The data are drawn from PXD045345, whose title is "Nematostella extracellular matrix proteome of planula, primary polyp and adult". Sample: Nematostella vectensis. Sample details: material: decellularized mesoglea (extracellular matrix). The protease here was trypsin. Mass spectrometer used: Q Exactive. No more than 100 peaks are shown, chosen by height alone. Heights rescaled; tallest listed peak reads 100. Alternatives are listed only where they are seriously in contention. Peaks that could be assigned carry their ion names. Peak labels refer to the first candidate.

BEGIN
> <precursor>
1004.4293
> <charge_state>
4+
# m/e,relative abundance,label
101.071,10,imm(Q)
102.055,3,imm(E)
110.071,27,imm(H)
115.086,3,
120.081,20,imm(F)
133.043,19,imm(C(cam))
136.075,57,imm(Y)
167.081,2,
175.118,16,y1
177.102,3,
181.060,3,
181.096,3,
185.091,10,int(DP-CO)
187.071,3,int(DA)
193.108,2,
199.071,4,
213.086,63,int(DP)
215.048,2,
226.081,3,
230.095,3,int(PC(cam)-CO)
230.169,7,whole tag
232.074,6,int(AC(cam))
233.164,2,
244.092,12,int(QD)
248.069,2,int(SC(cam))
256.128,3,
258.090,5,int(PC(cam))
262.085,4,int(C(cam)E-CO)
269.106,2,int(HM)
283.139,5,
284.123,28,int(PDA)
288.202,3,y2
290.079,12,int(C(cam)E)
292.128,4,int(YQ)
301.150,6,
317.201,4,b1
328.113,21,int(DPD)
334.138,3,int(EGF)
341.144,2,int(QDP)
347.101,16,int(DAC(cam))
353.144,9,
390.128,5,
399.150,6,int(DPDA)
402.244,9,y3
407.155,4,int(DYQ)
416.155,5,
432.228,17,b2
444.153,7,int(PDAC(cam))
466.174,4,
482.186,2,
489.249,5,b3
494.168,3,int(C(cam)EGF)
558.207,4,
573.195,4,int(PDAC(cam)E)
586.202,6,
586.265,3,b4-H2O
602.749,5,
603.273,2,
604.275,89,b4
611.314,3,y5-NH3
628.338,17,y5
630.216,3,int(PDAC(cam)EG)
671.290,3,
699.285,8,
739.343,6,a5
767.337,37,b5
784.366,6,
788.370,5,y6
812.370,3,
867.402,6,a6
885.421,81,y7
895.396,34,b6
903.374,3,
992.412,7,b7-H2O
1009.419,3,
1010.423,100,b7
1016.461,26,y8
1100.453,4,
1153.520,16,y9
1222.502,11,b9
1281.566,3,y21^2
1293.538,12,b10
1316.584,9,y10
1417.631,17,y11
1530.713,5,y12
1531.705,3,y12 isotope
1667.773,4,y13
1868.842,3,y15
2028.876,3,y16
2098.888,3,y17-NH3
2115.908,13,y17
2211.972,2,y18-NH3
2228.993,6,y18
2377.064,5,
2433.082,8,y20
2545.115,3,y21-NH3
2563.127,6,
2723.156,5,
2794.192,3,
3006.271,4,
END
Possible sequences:
* (tmt)-SDGDYQDPDAC(cam)EGFISC(cam)SNHITYHMPC(cam)PENLR (0.99)
PTMs: a TMT 6/10/11-plex tag on the N-terminus, carbamidomethylation on C11, carbamidomethylation on C17 and carbamidomethylation on C27 | Theoretical neutral mass: 4013.6916 Da | Share of listed intensity explained: 88% | Cleavages seen: 27 of 31 | Source protein: Chitin-binding type-2 domain-containing protein (NEMVEDRAFT_v1g180912, A7RQV4) | Measured neutral mass: 4013.688 Da | Stretches of unproven order: P8-D9, G13-F14, S18-N19, P28-E29